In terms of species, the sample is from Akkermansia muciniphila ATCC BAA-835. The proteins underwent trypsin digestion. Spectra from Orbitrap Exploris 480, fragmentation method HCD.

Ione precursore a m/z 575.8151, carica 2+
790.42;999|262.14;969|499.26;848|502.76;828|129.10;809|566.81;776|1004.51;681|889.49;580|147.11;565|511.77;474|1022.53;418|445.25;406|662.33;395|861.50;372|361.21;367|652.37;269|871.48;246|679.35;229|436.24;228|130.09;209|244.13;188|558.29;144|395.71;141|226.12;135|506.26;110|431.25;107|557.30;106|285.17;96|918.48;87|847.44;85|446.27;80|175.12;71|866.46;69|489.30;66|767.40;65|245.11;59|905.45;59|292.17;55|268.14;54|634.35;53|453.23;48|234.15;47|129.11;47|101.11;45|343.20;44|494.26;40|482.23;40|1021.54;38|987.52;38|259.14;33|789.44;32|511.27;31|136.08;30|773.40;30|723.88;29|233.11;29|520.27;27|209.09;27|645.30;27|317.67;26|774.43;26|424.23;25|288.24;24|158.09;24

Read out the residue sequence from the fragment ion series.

The precursor ion (m/z 575.8151, charge 2+) has a neutral mass of 1149.616 Da.

The y series goes from the C-terminus, and its starting value is water plus a proton (19.018):
y1 147.11: +128.09 = K
y2 262.14: +115.03 = D
y3 361.21: +99.07 = V
y4 489.30: +128.09 = K
y5 652.37: +163.07 = Y
y6 767.40: +115.03 = D
y7 866.46: +99.06 = V
Interval from the last y ion to the full peptide (MH+): 284.16 = possibly Q + R

b-ion ladder, read starting at the N-terminus, from a single proton (1.007):
b(n) 285.17: +284.16 = possibly Q + R
b(n) 499.26: +214.09 = possibly D + V
b(n) 662.33: +163.07 = Y
b(n) 790.42: +128.09 = K
b(n) 889.49: +99.07 = V
b(n) 1004.51: +115.02 = D
Beyond the last b ion, up to the whole peptide (MH+, less water): 128.10 = K

What the steps support is [gap 284.16]VDYKVDK; they leave the rest open.

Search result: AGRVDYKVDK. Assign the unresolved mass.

The gap of 284.16 is AGR, calculated 284.160.
Total: 1149.614 Da calculated, 1149.616 Da from the precursor.

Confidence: very strong, 99%
Explained peaks:
101.11 → Imm-K
129.10 → y1-H2O
129.11 → Imm-R
130.09 → y1-NH3
136.08 → Imm-Y
147.11 → y1
244.13 → y2-H2O
245.11 → y2-NH3
262.14 → y2
268.14 → b3-NH3
285.17 → b3
292.17 → YK internal
343.20 → y3-H2O
361.21 → y3
395.71 → b7(2+)
436.24 → b8-H2O(2+)
445.25 → b8(2+)
482.23 → b5-NH3
489.30 → y4
499.26 → b5
502.76 → b9(2+)
506.26 → VDYK internal
566.81 → precursor-H2O(2+)
634.35 → y5-H2O
645.30 → b6-NH3
652.37 → y5
662.33 → b6
767.40 → y6
773.40 → b7-NH3
790.42 → b7
861.50 → a8
866.46 → y7
871.48 → b8-H2O
889.49 → b8
1004.51 → b9